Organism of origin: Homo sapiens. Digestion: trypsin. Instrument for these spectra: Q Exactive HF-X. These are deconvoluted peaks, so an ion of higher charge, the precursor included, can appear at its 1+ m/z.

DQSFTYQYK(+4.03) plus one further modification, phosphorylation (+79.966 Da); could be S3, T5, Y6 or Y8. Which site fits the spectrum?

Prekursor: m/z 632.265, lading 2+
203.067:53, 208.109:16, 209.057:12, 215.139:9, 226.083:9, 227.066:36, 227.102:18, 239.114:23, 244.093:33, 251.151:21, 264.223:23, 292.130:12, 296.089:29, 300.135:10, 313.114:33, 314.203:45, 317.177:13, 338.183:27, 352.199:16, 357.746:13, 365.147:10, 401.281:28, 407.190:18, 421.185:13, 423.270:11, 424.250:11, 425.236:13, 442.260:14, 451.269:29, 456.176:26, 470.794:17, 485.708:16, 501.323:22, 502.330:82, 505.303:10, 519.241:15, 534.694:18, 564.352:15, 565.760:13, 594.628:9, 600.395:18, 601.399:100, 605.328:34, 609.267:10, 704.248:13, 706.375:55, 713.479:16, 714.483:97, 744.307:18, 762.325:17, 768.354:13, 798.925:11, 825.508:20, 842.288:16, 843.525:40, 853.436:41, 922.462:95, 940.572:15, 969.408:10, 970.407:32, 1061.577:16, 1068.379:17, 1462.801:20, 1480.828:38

The modification lies on S3, hence DQS(+79.97)FTYQYK(+4.03). What is seen for y5 at 706.375 and y6 at 853.436 fits S3 and does not fit T5. Ion evidence (y4 at 605.328, y5 at 706.375 and y6 at 853.436) fits S3, not Y6. Modification at S3 explains y2 at 314.203, y5 at 706.375 and y6 at 853.436; modification at Y8 does not.

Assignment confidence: 99%
Ion assignments:
- 314.20: y2 +YK(+4.03)
- 442.26: y3 +Q
- 605.33: y4 +Y
- 706.38: y5 +T
- 853.44: y6 +F
- 244.09: b2 +DQ
- 424.25: y3-H2O
- 425.24: y3-NH3
- 922.46: y7-H3PO4
- 226.08: b2-H2O
- 227.07: b2-NH3
- 313.11: b3-H3PO4